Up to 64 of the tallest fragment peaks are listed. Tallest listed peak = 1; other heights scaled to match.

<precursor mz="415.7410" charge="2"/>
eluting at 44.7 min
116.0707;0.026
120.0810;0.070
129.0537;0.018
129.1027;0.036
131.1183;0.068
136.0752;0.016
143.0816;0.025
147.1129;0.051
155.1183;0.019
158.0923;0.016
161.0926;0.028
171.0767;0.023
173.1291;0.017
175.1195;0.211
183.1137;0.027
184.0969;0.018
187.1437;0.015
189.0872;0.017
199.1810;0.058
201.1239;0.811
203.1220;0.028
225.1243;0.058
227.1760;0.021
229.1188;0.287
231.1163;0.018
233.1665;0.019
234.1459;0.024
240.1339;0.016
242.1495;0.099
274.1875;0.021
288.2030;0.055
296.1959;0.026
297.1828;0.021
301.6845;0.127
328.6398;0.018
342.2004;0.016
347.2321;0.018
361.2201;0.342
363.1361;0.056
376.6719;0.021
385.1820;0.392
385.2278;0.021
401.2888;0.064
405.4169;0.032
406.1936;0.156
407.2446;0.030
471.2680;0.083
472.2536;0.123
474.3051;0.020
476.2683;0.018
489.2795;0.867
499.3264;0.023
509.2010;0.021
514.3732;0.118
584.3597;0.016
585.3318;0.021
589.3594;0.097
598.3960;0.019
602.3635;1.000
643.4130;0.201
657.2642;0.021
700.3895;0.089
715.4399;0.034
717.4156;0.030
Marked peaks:
  158.0923 y1-NH3
  175.1195 y1
  199.1810 internal LI-CO
  201.1239 a2
  227.1760 internal LI
  229.1188 b2
  242.1495 internal IQ
  274.1875 y2
  301.6845 y5++
  342.2004 b3
  361.2201 y3
  471.2680 y4-H2O
  472.2536 y4-NH3
  489.2795 y4
  585.3318 y5-NH3
  602.3635 y5
  715.4399 y6
Proposed sequence: N[Deamidated]LIQSVR
P(correct): 99%
Chemical formula: C35H63N11O12
Theoretical neutral mass: 829.4658 Da
Cleavages seen: 6 of 6
Protein match: Histone deacetylase complex subunit SAP30 (SAP30, O75446)
Protein positions: 117-123
Order not shown by the fragments: none

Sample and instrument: Sample: Homo sapiens. Protease: trypsin. Fragmentation | HCD.